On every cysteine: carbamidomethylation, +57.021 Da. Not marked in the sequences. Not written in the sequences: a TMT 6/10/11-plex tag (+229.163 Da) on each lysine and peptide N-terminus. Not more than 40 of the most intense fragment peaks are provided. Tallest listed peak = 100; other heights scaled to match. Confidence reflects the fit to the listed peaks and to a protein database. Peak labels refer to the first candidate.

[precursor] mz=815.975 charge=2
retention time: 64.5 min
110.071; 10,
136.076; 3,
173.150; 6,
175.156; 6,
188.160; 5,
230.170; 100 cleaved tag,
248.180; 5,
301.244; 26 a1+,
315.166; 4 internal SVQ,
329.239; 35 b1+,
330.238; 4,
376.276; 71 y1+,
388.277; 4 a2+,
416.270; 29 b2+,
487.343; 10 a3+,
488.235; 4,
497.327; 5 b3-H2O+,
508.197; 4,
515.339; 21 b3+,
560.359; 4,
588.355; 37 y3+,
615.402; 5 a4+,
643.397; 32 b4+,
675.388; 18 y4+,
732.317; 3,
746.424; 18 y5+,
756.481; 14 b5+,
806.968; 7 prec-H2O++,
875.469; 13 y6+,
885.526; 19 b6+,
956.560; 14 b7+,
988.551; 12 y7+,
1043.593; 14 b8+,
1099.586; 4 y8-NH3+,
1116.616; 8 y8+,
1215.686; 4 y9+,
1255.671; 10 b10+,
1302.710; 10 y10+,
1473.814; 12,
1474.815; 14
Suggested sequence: VSVQLEASPDK, 99%
PTMs: only the fixed ones; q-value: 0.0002; Precursor neutral mass: 1629.935 Da; Residues the ladder does not order: P9-D10

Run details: Species of origin: Canis lupus. The sample: material: serum. The peptides come from proteins digested with trypsin. Data acquired on Q Exactive.